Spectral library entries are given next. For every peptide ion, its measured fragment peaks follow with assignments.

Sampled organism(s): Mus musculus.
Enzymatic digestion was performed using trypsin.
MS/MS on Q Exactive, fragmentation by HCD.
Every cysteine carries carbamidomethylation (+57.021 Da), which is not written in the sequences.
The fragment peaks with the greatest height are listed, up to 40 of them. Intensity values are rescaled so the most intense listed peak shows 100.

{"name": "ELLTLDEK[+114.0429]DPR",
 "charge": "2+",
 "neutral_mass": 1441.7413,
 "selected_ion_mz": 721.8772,
 "m_z": [120.08, 129.10, 136.07, 175.12, 187.14, 197.13, 207.11, 215.14, 225.12, 243.13, 255.14, 272.17, 310.21, 330.16, 338.21, 356.22, 358.17, 387.20, 421.24, 439.26, 443.25, 457.26, 487.21, 552.34, 629.33, 685.37, 715.32, 731.74, 743.44, 744.44, 758.38, 759.37, 764.32, 816.37, 873.40, 929.45, 986.49, 1087.54, 1171.57, 1200.62],
 "height": [4, 2, 1, 6, 5, 4, 2, 27, 4, 24, 2, 100, 4, 2, 3, 3, 1, 1, 6, 9, 1, 3, 2, 1, 3, 1, 1, 1, 2, 3, 7, 1, 4, 3, 20, 4, 15, 19, 3, 6],
 "annotation": ["", "", "", "y1", "", "", "", "a2", "b2-H2O", "b2", "y2-NH3", "y2", "", "TLD internal", "b3-H2O", "b3", "K[+114.0429]D internal", "y3", "", "b4-H2O", "LTLD internal", "b4", "DEK[+114.0429] internal", "b5-H2O", "y4", "b6", "", "", "", "", "y5", "", "", "", "y6", "", "y7", "y8", "b9", "y9"]}
Probability: 0.99

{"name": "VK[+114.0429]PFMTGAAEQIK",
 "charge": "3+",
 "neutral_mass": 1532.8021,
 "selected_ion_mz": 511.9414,
 "m_z": [115.09, 120.08, 129.07, 129.10, 130.09, 136.08, 141.10, 147.11, 159.08, 201.09, 217.13, 245.13, 249.16, 260.20, 262.15, 271.14, 329.14, 342.21, 370.24, 371.23, 380.23, 388.25, 429.22, 457.20, 487.27, 499.29, 505.94, 515.26, 517.30, 569.31, 573.33, 586.33, 587.80, 588.34, 629.87, 646.30, 659.37, 716.39, 717.38, 817.44],
 "height": [18, 18, 16, 21, 14, 24, 11, 24, 21, 11, 32, 26, 15, 18, 24, 50, 29, 22, 11, 15, 11, 15, 17, 12, 12, 12, 12, 28, 41, 14, 12, 48, 24, 91, 34, 26, 38, 100, 46, 50],
 "annotation": ["", "imm F", "GA internal", "y1-H2O", "y1-NH3", "", "", "y1", "TG internal", "AE internal", "PF-CO internal", "PF internal", "", "y2", "", "", "AEQ internal", "b2", "y3-H2O", "y3-NH3", "", "y3", "b7-H2O++", "", "K[+114.0429]PF internal", "y4-H2O", "precursor-H2O+++", "", "y4", "b4-NH3", "", "b4", "y11-H2O++", "y5", "", "", "y6", "y7", "", "y8"]}
Probability: 0.99

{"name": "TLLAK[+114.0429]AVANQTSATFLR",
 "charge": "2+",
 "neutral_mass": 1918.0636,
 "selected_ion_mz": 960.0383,
 "m_z": [155.08, 175.12, 187.14, 215.14, 218.31, 314.18, 328.22, 385.22, 413.25, 427.27, 641.40, 694.39, 731.67, 760.91, 795.43, 852.97, 923.49, 1037.53, 1108.58, 1207.64, 1278.68, 1520.81],
 "height": [8, 10, 12, 52, 8, 13, 37, 9, 14, 12, 15, 13, 11, 12, 13, 11, 31, 64, 93, 78, 100, 31],
 "annotation": ["", "y1", "a2", "b2", "", "AK[+114.0429] internal", "b3", "AK[+114.0429]A internal", "K[+114.0429]AV internal", "LAK[+114.0429] internal", "b5", "y6", "", "y13++", "y7", "y15++", "y8", "y9", "y10", "y11", "y12", "y13"]}
Probability: 0.99